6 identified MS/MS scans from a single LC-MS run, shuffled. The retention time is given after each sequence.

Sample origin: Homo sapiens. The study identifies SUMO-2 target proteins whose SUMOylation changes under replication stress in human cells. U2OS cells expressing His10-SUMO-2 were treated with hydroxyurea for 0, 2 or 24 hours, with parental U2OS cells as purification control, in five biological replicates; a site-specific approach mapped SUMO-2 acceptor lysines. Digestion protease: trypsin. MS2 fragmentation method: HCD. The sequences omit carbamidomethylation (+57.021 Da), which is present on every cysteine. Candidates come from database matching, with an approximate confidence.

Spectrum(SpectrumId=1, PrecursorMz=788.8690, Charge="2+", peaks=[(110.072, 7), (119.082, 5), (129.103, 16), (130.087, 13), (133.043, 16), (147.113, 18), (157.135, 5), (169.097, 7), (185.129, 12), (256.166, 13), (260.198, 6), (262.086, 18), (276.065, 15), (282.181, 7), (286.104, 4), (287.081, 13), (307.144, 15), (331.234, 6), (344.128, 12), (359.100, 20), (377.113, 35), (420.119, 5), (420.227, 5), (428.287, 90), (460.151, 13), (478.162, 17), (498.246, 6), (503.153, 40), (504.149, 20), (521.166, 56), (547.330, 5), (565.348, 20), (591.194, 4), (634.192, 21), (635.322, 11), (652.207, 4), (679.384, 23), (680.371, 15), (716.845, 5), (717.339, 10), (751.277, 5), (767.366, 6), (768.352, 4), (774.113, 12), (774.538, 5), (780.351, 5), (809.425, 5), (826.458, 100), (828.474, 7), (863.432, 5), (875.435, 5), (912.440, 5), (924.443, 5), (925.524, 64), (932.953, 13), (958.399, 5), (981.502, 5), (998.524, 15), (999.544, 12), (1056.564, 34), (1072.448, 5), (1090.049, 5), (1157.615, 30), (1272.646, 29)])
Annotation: y1 +K 147.113, y2 +I 260.198, y3 +A 331.234, y4 +P 428.287, y5 +H 565.348, y6 +N 679.384, y7 +F 826.458, y8 +V 925.524, y9 +M 1056.564, y10 +T 1157.615, y11 +D 1272.646, y12^2+ +C 716.845, b3 +[Carbamyl]-TCD 420.119, b4 +T 521.166, b5 +M 652.207, b6 +V 751.277, y1-18 129.103, y1-17 130.087, y7-17 809.425, b2-18 287.081, b4-18 503.153, b5-18 634.192, prec-17^2+ 780.351, AI-28 internal 157.135, PA internal 169.097, AI internal 185.129, CD internal 276.065, PAI internal 282.181, CDT-18 internal 359.100, CDT internal 377.113, VFNH internal 498.246, Imm-H 110.072, Imm-C(cam) 133.043
Best hit: [Carbamyl]-TCDTMVFNHPAIK
Confidence in the match: firm
RT (min): 53.9

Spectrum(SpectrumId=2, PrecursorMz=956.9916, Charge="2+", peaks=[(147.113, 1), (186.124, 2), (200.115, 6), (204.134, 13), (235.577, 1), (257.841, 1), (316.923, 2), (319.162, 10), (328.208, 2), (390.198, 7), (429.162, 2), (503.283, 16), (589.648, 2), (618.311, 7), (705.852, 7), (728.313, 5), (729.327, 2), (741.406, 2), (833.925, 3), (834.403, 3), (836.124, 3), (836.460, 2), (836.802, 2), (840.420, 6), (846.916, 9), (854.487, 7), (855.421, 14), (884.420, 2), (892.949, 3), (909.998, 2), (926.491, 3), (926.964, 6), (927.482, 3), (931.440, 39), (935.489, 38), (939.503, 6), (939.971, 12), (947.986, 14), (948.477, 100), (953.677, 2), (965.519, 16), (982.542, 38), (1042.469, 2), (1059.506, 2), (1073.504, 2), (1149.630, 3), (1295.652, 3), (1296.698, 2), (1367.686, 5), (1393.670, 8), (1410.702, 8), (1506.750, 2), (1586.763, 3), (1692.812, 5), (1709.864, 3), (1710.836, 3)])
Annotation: y1 +K 147.113, y2 +G 204.134, y3 +D 319.162, y4 +A 390.198, y5 +L 503.283, y6 +D 618.311, y9 +PSE 931.440, y10 +Q 1059.506, b1 +[Carbamyl]-R 200.115, b2 +K 328.208, b6 741.406, b7 +L 854.487, b8 +Q 982.542, b12 1410.702, b12^2+ 705.852, b15 +LAD 1709.864, b15^2+ 855.421, y2-18 186.124, y10-17 1042.469, b8-17 965.519, b12-17 1393.670, b13-17 1506.750, b15-17 1692.812, b15-17^2+ 846.916, prec-18^2+ 947.986, prec-17^2+ 948.477, PSED internal 429.162
Best hit: [Carbamyl]-RKPSQTLQPSEDLADGK
Confidence in the match: firm
RT (min): 34.7

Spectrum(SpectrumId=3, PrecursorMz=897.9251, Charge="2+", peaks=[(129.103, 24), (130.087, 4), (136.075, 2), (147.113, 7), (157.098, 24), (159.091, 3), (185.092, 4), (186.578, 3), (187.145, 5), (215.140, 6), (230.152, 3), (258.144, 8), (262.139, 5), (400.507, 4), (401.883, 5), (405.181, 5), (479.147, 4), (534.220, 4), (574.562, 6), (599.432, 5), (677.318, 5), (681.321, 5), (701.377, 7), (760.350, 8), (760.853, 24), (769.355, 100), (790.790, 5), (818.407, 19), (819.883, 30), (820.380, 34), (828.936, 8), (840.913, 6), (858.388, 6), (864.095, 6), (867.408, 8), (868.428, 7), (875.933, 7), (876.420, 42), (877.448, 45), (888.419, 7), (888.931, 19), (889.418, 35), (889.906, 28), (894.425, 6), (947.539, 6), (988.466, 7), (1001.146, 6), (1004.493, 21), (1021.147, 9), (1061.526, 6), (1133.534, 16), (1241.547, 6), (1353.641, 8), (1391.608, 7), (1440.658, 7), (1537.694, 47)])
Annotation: y1 +K 147.113, y2 +D 262.139, y7 818.407, y8 +W 1004.493, y9 +E 1133.534, y11 +GY 1353.641, y11^2+ 677.318, y12 +S 1440.658, y13 +P 1537.694, y13^2+ 769.355, y14^2+ +T 819.883, b1 +[Carbamyl]-L 157.098, b2 +T 258.144, y1-17 130.087, y13-18^2+ 760.350, y13-17^2+ 760.853, a1 129.103, a2 230.152, prec-18^2+ 888.931, prec-17^2+ 889.418, PS internal 185.092, PSGY internal 405.181, PSGYE internal 534.220, Imm-Y 136.075, Imm-W 159.091, y14^2+ 13C 820.380
Best hit: [Carbamyl]-LTPSGYEWGRQNTDK
Confidence in the match: firm
RT (min): 54.3

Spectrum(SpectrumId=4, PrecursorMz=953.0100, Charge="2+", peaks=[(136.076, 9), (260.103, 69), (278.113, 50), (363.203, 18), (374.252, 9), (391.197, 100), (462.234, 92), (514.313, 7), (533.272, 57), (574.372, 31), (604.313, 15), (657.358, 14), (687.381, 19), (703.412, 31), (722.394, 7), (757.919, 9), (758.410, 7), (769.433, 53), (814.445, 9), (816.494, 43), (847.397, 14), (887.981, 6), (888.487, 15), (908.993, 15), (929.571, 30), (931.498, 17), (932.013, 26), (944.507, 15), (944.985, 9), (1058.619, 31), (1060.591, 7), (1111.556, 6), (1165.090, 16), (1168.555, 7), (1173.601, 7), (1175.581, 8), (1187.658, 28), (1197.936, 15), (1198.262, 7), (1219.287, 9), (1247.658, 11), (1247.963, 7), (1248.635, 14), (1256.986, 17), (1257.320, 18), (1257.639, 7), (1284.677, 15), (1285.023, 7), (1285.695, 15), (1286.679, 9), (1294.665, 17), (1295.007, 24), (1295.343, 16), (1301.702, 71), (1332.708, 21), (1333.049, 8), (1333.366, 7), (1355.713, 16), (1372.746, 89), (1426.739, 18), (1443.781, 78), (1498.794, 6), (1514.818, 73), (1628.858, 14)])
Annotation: y3 +RAK 374.252, y5 +SI 574.372, y6 +E 703.412, y7 +L 816.494, y8 +I 929.571, y9 +E 1058.619, y10 +E 1187.658, y11 +N 1301.702, y12 +A 1372.746, y13 +A 1443.781, y13^2+ 722.394, y14 +A 1514.818, y14^2+ 757.919, y15^2+ +L 814.445, y16^2+ +F 887.981, b2 +[Carbamyl]-SF 278.113, b3 +L 391.197, b4 +A 462.234, b5 +A 533.272, b6 +A 604.313, b8 +NE 847.397, y11-17 1284.677, y12-17 1355.713, y13-17 1426.739, b2-18 260.103, a3 363.203, prec-17^2+ 944.507
Best hit: [Carbamyl]-SFLAAANEEILESIRAK
Confidence in the match: firm
RT (min): 94.9

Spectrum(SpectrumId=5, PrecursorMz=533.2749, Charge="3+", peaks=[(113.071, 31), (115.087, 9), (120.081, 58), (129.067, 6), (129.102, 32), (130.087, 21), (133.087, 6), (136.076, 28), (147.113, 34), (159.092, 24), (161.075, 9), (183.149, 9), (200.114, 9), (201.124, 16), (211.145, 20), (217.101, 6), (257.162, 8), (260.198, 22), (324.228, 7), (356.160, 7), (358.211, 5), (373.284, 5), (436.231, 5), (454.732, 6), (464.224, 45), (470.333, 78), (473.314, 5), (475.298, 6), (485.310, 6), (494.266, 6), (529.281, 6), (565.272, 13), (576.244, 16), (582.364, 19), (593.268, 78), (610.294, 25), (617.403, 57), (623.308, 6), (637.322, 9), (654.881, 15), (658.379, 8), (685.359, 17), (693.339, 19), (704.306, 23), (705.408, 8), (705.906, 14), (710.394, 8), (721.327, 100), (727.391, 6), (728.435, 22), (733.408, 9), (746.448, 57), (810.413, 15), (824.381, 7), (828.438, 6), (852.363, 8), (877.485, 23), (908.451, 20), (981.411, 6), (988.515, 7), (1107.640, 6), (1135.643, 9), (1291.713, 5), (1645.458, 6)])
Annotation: y1 +K 147.113, y2 +L 260.198, y3 +L 373.284, y4 +P 470.333, y5 +F 617.403, y6 +E 746.448, y7 +M 877.485, b1 +[Carbamyl]-R 200.114, b3 +TY 464.224, b4 +E 593.268, b5 +Q 721.327, b6 +M 852.363, b7 +E 981.411, y1-18 129.102, y1-17 130.087, y6-18 728.435, y8-17 988.515, y8-18^2+ 494.266, b4-17 576.244, b5-17 704.306, a3 436.231, a4 565.272, PL-28 internal 183.149, PL internal 211.145, PLL internal 324.228, FPL internal 358.211, Imm-F 120.081, Imm-Y 136.076
Best hit: [Carbamyl]-RTYEQMEFPLLK
Confidence in the match: firm
RT (min): 73.6

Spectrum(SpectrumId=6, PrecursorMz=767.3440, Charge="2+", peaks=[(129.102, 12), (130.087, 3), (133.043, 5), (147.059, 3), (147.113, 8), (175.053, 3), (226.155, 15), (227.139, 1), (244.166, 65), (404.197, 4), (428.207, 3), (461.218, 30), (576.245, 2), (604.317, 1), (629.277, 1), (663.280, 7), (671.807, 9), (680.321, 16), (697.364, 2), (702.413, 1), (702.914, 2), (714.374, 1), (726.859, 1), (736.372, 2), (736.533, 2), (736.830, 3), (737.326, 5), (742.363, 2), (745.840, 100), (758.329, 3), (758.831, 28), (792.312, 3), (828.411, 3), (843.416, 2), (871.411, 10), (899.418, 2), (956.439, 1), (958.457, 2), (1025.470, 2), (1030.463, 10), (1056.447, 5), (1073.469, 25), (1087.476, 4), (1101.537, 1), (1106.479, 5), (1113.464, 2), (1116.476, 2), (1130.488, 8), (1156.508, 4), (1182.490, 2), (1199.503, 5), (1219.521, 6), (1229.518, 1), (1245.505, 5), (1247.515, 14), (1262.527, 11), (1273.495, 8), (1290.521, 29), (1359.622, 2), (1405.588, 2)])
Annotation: y1 +K 147.113, y2 +P 244.166, y3 +C 404.197, y4 +G 461.218, y5 +D 576.245, y6 +S 663.280, y7 +E 792.312, y11 1106.479, y13 +PR 1359.622, y13^2+ 680.321, b1 +[Carbamyl]-M 175.053, b3 +PR 428.207, b6 +GGS 629.277, b7 +L 742.363, b8 +E 871.411, b10 +SD 1073.469, b11 +G 1130.488, b12 +C 1290.521, y1-18 129.102, y1-17 130.087, y2-18 226.155, y2-17 227.139, y13-17^2+ 671.807, b10-17 1056.447, b11-17 1113.464, b12-17 1273.495, a1 147.059, a7 714.374, a8 843.416, a12 1262.527, prec-18^2+ 758.329, prec-17^2+ 758.831, Imm-C(cam) 133.043
Best hit: [Carbamyl]-MPRGGSLESDGCPK
Confidence in the match: firm
RT (min): 35.7